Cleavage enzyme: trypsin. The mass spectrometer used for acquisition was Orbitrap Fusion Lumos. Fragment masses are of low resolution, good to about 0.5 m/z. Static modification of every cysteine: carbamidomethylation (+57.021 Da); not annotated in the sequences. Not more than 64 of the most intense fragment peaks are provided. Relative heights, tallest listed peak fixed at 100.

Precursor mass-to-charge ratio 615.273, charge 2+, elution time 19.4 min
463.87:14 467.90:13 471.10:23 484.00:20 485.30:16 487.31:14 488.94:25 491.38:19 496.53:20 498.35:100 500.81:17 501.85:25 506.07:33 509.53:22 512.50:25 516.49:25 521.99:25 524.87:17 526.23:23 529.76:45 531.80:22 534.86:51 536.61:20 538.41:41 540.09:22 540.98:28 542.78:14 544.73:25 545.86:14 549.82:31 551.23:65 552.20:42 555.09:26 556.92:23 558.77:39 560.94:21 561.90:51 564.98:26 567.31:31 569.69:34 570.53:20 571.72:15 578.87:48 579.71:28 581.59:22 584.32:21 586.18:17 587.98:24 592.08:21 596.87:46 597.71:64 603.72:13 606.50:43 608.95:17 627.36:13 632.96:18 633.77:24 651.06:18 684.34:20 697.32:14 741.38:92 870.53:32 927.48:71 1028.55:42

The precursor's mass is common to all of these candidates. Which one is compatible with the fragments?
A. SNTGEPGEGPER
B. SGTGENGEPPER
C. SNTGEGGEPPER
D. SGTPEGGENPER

The answer is C, SNTGEGGEPPER.

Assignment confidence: near certain, 99%
Interpreted peaks: y4 at 498.35, p-H2O++ at 606.50, y5 at 627.36, y6 at 684.34, y7 at 741.38, y8 at 870.53, y9 at 927.48, y10 at 1028.55